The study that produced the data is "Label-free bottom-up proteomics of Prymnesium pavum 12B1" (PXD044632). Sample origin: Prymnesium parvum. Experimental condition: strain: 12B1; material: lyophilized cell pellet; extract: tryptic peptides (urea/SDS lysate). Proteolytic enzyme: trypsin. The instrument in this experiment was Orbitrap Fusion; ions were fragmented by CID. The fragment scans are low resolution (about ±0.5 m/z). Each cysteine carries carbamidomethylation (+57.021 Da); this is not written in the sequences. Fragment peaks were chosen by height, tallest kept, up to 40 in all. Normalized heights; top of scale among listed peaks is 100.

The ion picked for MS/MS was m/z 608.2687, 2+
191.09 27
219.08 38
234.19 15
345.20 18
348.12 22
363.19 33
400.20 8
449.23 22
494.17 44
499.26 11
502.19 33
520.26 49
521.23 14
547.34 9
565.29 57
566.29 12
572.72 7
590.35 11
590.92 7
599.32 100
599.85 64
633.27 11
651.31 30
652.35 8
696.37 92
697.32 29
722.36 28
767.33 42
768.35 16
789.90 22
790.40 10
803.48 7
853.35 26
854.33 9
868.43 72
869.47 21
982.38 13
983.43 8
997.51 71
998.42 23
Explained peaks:
| m/z | ion |
|---|---|
| 234.19 | y2 +SK |
| 363.19 | y3 +E |
| 494.17 | y4 +M |
| 565.29 | y5 +A |
| 696.37 | y6 +M |
| 767.33 | y7 +A |
| 868.43 | y8 +T |
| 997.51 | y9 +E |
| 499.26 | y9^2 |
| 572.72 | y10^2 +F |
| 219.08 | b2 +AF |
| 348.12 | b3 +E |
| 449.23 | b4 +T |
| 520.26 | b5 +A |
| 651.31 | b6 +M |
| 722.36 | b7 +A |
| 853.35 | b8 +M |
| 982.38 | b9 +E |
| 345.20 | y3-H2O |
| 547.34 | y5-H2O |
| 502.19 | b5-H2O |
| 633.27 | b6-H2O |
| 191.09 | a2 |
| 599.32 | precursor-H2O^2 |
| 521.23 | b5+i |
| 566.29 | y5+i |
| 652.35 | b6+i |
| 697.32 | y6+i |
| 768.35 | y7+i |
| 854.33 | b8+i |
| 869.47 | y8+i |
| 983.43 | b9+i |
| 998.42 | y9+i |
Shortlist: {"AFETAMAMESK": "99%"}
PTMs: none | Chemical formula: C51H82N12O18S2 | Calculated monoisotopic mass: 1214.5311 Da | Precursor mass error: -6.8 ppm | Explained intensity: 89% | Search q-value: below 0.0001 | Organism: Prymnesium parvum